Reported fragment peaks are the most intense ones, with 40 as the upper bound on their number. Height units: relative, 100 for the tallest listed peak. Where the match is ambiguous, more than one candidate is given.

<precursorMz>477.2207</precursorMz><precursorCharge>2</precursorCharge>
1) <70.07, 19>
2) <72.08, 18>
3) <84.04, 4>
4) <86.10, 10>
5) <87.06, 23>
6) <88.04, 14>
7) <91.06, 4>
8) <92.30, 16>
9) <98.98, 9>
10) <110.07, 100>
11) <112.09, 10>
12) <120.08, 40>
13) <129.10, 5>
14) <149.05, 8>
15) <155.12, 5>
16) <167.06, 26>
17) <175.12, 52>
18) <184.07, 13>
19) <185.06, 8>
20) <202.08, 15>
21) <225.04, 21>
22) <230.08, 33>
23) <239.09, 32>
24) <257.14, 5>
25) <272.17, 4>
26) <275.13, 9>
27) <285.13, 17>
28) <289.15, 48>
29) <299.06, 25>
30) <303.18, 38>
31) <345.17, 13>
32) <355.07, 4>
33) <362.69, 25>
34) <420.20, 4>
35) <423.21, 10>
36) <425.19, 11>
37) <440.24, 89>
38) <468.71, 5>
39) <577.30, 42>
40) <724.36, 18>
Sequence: NDFHHQR, probability 0.99
Precursor mass error: +0.5 ppm
Bonds covered: 6 of 6
Neutral mass: 952.427 Da
Termini: one end was not made by the enzyme
Fragment assignments: 110.07 immonium H, 440.24 y3, 175.12 y1, 289.15 y4^2, 577.30 y4, 120.08 immonium F, 303.18 y2, 230.08 b2, 362.69 y5^2, 87.06 a1, 724.36 y5, 285.13 internal FH, 202.08 a2, 88.04 immonium D, 112.09 immonium R-NH3, 423.21 y3-NH3, 275.13 internal HH, 468.71 prec-NH3^2, 257.14 internal FH-CO, 420.20 y6^2, 84.04 immonium Q-NH3

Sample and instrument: Digestion of the proteins employed trypsin. Acquired with HCD fragmentation.